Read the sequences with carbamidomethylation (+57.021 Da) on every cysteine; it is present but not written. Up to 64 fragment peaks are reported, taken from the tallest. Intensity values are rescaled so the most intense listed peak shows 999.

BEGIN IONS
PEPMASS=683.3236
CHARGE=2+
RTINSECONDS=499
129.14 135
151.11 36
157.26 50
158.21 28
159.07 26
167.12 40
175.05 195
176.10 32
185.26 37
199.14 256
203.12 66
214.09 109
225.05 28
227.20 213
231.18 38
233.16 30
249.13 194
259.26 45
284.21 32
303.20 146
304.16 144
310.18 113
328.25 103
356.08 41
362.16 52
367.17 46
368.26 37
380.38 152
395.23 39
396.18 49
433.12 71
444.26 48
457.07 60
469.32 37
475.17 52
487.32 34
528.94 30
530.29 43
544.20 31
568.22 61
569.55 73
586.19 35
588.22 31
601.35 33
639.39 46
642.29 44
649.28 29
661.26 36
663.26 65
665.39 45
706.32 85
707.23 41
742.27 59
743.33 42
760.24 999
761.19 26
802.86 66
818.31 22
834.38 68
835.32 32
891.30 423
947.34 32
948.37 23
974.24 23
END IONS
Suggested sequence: LLTM[+15.9949]MPTEEER, 99%
Modifications: oxidation on M4
Matched intensity: 49%
Backbone bonds with an ion: 7 of 10
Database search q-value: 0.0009
Measured neutral mass: 1364.633 Da
Stretches of unproven order: T7-E8
Ion assignments:
175.05	y1
199.14	a2
227.20	b2
310.18	b3-H2O
328.25	b3
433.12	y3
475.17	b4
544.20	y4-H2O
588.22	b5-H2O
663.26	y5
742.27	y6-H2O
760.24	y6
761.19	y6 isotope
891.30	y7

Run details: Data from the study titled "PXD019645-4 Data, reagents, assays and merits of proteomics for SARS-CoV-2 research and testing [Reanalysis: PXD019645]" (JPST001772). Peptides were produced with trypsin as the protease. Run on Orbitrap Fusion Lumos. Fragment masses are of low resolution, good to about 0.5 m/z.